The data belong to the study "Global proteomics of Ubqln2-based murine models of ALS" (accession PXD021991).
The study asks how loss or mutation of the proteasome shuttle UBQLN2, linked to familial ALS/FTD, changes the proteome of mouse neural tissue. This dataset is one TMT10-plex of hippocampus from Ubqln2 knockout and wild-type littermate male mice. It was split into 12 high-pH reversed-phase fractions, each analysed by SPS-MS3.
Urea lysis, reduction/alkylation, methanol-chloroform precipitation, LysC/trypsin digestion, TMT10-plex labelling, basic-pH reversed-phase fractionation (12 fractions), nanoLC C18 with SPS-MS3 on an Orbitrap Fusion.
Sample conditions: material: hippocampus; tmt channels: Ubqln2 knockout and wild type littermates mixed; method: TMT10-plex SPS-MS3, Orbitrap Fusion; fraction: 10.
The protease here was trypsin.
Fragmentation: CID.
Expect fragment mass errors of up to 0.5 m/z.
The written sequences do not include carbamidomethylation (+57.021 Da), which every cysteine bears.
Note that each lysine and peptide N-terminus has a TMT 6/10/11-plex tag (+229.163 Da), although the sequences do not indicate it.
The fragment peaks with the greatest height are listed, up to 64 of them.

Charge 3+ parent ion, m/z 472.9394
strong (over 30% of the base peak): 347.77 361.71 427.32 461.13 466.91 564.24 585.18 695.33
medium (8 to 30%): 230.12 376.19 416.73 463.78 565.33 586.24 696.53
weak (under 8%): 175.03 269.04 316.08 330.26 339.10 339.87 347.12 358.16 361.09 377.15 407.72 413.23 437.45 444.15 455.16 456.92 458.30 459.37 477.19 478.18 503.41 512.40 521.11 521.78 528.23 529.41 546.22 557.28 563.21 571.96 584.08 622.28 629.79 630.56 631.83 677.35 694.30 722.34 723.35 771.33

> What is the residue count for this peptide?
Residues: 9.

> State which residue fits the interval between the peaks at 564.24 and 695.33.
The match is methionine (M): gap 131.09, residue mass 131.04.

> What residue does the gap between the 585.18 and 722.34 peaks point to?
The spacing comes out at 137.16. That corresponds to histidine (H), residue mass 137.06.

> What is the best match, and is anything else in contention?
GANIHMSTK 99%

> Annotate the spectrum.
376.19 y1
477.19 y2
564.24 y3
695.33 y4
416.73 y5²⁺
585.18 b4
722.34 b5
361.71 b5²⁺
427.32 b6²⁺
546.22 y3-H2O
677.35 y4-H2O
407.72 y5-H2O²⁺
455.16 b3-NH3
466.91 p-H2O³⁺
377.15 y1 13C
478.18 y2 13C
565.33 y3 13C
586.24 b4 13C
723.35 b5 13C

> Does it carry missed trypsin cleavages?
Count: 0.

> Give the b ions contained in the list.
b4, b5 and b6.